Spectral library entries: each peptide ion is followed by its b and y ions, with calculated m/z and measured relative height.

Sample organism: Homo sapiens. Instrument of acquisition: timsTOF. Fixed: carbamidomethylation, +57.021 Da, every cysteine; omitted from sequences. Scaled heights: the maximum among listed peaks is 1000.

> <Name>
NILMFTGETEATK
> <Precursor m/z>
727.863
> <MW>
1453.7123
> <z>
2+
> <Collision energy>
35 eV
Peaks
228.134 : 422 [b2]
341.218 : 563 [b3]
472.259 : 359 [b4]
549.288 : 207 [y5]
619.327 : 263 [b5]
678.330 : 241 [y6]
720.375 : 289 [b6]
735.352 : 1000 [y7]
836.400 : 378 [y8]
906.439 : 248 [b8]
983.468 : 363 [y9]
1114.509 : 637 [y10]
1227.593 : 126 [y11]

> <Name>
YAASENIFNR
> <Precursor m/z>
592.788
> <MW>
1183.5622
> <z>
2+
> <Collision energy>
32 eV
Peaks
235.108 : 407 [b2]
289.162 : 452 [y2]
306.145 : 588 [b3]
436.230 : 573 [y3]
522.219 : 578 [b5]
549.314 : 678 [y4]
636.262 : 206 [b6]
663.357 : 1000 [y5]
749.346 : 281 [b7]
792.400 : 477 [y6]
879.432 : 578 [y7]
950.469 : 719 [y8]
1021.506 : 528 [y9]

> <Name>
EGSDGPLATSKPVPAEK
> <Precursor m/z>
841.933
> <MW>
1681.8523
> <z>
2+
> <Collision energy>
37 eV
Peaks
276.155 : 657 [y2]
347.193 : 518 [y3]
444.245 : 394 [y4]
543.205 : 277 [b6]
640.366 : 1000 [y6]
656.289 : 453 [b7]
727.326 : 212 [b8]
768.461 : 635 [y7]
855.493 : 584 [y8]
956.541 : 555 [y9]
1043.500 : 423 [b11]
1140.662 : 270 [y11]
1237.715 : 503 [y12]
1239.622 : 197 [b13]
1294.737 : 285 [y13]

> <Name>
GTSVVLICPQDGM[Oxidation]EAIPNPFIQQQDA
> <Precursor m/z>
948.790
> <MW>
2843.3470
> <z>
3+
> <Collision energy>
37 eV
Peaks
345.177 : 738 [b4]
444.245 : 682 [b5]
461.199 : 374 [y4]
557.329 : 794 [b6]
589.258 : 934 [y5]
670.413 : 1000 [b7]
702.342 : 495 [y6]
830.444 : 580 [b8]
946.463 : 664 [y8]
1157.559 : 766 [y10]
1341.680 : 364 [y12]

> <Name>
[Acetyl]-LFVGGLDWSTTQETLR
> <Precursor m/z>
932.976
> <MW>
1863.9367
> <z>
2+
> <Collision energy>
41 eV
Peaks
288.203 : 85 [y2]
303.170 : 1000 [b2]
389.251 : 183 [y3]
402.239 : 567 [b3]
459.260 : 310 [b4]
516.282 : 584 [b5]
518.293 : 324 [y4]
629.366 : 229 [b6]
646.352 : 774 [y5]
744.393 : 930 [b7]
747.400 : 137 [y6]
848.447 : 155 [y7]
930.472 : 370 [b8]
935.479 : 310 [y8]
1017.504 : 342 [b9]
1121.559 : 373 [y9]
1236.585 : 599 [y10]
1347.658 : 130 [b12]
1349.670 : 88 [y11]
1406.691 : 222 [y12]
1463.713 : 268 [y13]
1476.701 : 211 [b13]
1562.781 : 180 [y14]

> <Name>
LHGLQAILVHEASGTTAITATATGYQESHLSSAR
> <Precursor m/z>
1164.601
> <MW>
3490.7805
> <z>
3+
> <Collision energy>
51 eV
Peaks
420.220 : 361 [y4]
421.256 : 739 [b4]
533.304 : 681 [y5]
733.436 : 521 [b7]
757.395 : 378 [y7]
846.520 : 462 [b8]
850.460 : 580 [b17++]
907.002 : 286 [b18++]
945.588 : 479 [b9]
957.526 : 950 [b19++]
993.044 : 546 [b20++]
1014.496 : 386 [y9]
1043.568 : 1000 [b21++]
1079.087 : 1000 [b22++]
1129.611 : 689 [b23++]
1177.560 : 302 [y10]
1234.581 : 538 [y11]
1239.653 : 958 [b25++]
1274.107 : 891 [y25++]
1323.641 : 479 [y26++]
1406.666 : 672 [y13]
1578.751 : 496 [y15]

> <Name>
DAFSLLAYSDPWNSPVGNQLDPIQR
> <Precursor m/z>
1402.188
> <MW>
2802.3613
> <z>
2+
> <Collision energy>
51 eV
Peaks
303.178 : 1000 [y2]
513.314 : 545 [y4]
534.256 : 266 [b5]
628.341 : 378 [y5]
647.340 : 748 [b6]
718.377 : 322 [b7]
869.484 : 336 [y7]
881.440 : 832 [b8]
968.472 : 350 [b9]
1040.548 : 238 [y9]
1083.499 : 287 [b10]
1236.670 : 245 [y11]
1323.702 : 364 [y12]
1480.674 : 469 [b13]
1567.706 : 406 [b14]

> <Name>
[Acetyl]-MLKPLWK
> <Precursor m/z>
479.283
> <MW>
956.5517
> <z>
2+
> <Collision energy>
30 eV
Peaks
333.192 : 498 [y2]
415.237 : 161 [b3]
446.276 : 115 [y3]
512.290 : 175 [b4]
543.329 : 1000 [y4]
625.374 : 129 [b5]
671.424 : 444 [y5]
784.508 : 519 [y6]
811.453 : 131 [b6]

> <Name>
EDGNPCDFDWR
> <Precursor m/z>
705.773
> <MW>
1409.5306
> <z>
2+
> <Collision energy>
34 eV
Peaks
302.098 : 658 [b3]
361.198 : 377 [y2]
416.141 : 442 [b4]
476.225 : 312 [y3]
513.194 : 613 [b5]
623.294 : 402 [y4]
673.225 : 357 [b6]
738.321 : 452 [y5]
788.252 : 251 [b7]
898.351 : 337 [y6]
995.404 : 1000 [y7]
1109.447 : 367 [y8]
1166.468 : 352 [y9]